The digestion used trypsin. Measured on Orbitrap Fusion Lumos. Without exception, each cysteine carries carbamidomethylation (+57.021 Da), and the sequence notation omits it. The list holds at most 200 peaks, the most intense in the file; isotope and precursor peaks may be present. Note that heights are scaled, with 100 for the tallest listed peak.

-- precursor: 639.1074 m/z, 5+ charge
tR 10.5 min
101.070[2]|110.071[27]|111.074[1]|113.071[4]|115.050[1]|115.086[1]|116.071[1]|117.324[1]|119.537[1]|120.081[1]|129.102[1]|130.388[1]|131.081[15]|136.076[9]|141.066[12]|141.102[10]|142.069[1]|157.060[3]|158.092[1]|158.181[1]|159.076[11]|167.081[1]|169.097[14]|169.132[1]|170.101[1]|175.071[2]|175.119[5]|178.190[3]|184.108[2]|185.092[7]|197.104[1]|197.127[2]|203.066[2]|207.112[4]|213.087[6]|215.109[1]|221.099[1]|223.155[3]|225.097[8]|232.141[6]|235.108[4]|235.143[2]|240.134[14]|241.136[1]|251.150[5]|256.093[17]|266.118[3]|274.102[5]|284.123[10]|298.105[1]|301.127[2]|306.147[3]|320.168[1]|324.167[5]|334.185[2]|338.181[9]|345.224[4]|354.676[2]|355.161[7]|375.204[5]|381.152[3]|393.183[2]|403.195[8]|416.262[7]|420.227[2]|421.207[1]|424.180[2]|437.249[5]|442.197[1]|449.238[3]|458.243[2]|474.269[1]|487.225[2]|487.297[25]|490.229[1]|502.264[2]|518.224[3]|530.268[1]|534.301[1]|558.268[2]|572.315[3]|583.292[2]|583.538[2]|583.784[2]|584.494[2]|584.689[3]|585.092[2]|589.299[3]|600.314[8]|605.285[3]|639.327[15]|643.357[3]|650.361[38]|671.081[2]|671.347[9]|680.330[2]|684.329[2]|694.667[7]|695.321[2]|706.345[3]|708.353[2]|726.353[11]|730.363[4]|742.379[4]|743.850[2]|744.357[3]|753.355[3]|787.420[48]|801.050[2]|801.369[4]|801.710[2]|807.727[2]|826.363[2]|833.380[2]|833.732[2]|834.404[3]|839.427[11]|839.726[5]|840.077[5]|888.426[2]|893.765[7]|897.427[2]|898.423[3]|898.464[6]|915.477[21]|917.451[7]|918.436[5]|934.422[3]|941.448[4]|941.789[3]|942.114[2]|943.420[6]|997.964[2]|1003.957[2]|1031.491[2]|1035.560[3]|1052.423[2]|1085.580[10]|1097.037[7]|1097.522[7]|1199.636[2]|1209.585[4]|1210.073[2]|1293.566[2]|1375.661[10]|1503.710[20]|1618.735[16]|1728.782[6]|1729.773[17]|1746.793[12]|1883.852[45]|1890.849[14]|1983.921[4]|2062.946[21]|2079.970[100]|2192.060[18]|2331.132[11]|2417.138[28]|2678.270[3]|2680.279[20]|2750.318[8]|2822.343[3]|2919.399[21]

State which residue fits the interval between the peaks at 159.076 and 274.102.
Observed difference: 115.026. Matching residue: aspartate (D). Residue mass: 115.027.

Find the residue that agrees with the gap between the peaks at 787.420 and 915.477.
Observed difference: 128.057. Matching residue: glutamine (Q). Residue mass: 128.059.

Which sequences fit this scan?
ASDPAAYVSHLPVHQDGSCNGLQHYAALGR
Match confidence: high

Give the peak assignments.
175.119 [y1], 232.141 [y2], 345.224 [y3], 416.262 [y4], 487.297 [y5], 650.361 [y6], 787.420 [y7], 915.477 [y8], 458.243 [y8^2], 1085.580 [y10], 1199.636 [y11], 600.314 [y11^2], 680.330 [y12^2], 1503.710 [y14], 1618.735 [y15], 1746.793 [y16], 1883.852 [y17], 2079.970 [y19], 1097.037 [y20^2], 2417.138 [y22], 893.765 [y24^3], 2750.318 [y25], 1375.661 [y25^2], 917.451 [y25^3], 159.076 [b2], 274.102 [b3], 442.197 [b5], 1209.585 [b12], 158.092 [y1-NH3], 743.850 [y14-NH3^2], 1729.773 [y16-NH3], 2062.946 [y19-NH3], 1031.491 [y19-H2O^2], 141.066 [b2-H2O], 256.093 [b3-H2O], 424.180 [b5-H2O], 1728.782 [b17-NH3], 131.081 [a2], 141.102 [internal PA-CO], 169.097 [internal PA], 169.132 [internal PV-CO], 175.071 [internal SD-CO], 185.092 [internal DP-CO], 197.104 [internal SH-CO], 197.127 [internal PV], 203.066 [internal SD], 207.112 [internal AY-CO], 213.087 [internal DP], 223.155 [internal HL-CO], 225.097 [internal SH], 235.108 [internal AY], 240.134 [internal PAA], 251.150 [internal HL], 284.123 [internal DPA], 301.127 [internal HY], 306.147 [internal AAY], 324.167 [internal VSH], 334.185 [internal PVH], 338.181 [internal SHL], 355.161 [internal DPAA], 381.152 [internal HQD], 403.195 [internal PAAY], 421.207 [internal AYVS], 437.249 [internal VSHL], 502.264 [internal PAAYV], 589.299 [internal PAAYVS], 101.070 [Imm-Q], 110.071 [Imm-H], 136.076 [Imm-Y], 111.074 [Imm-H 13C], 142.069 [b2-H2O 13C], 170.101 [internal PA 13C], 241.136 [internal PAA 13C], 744.357 [y14-NH3^2 13C]

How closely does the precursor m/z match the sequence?
Taking 639.1073 as the calculated m/z, the error equals +0.1 ppm.